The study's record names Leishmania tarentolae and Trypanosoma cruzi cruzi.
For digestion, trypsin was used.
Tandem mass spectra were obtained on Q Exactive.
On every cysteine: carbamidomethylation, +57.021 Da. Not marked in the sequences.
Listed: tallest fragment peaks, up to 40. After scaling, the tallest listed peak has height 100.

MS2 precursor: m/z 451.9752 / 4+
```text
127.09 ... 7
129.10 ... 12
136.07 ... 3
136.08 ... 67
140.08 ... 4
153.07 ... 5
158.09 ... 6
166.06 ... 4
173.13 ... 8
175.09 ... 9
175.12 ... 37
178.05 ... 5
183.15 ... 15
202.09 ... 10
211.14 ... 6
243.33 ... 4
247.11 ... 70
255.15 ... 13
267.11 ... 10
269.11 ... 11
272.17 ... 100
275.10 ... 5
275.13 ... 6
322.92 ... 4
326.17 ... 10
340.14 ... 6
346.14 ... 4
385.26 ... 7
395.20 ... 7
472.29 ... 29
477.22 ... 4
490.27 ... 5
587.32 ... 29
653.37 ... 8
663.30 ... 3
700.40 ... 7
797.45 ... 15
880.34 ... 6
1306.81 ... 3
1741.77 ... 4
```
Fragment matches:
175.12 → y1 +R
272.17 → y2 +P
385.26 → y3 +L
472.29 → y4 +S
587.32 → y5 +D
700.40 → y6 +L
797.45 → y7 +P
275.10 → b2 +[Gln->pyro-Glu]-QY
346.14 → b3 +A
880.34 → b7
158.09 → y1-NH3
255.15 → y2-NH3
247.11 → a2
183.15 → PL-CO internal
211.14 → PL internal
267.11 → HE internal
269.11 → MH internal
275.13 → HH internal
326.17 → PLD internal
340.14 → AMH internal
395.20 → HEK internal
136.08 → Y immonium
Possible peptides:
* [Gln->pyro-Glu]-QYAMHHEKPLDSLPR (prob. 0.99)
Modified residues: cyclisation to pyroglutamate on the N-terminus | Calculated monoisotopic mass: 1803.8726 Da | Precursor error: -0.5 ppm | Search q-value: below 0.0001 | Protein: Pentacotripeptide-repeat region of PRORP domain-containing protein (LtaPh_2904451, A0A640KL19) | Species: Leishmania tarentolae | Precursor neutral mass: 1803.872 Da | Order taken from the database: Q1-Y2, M4-E7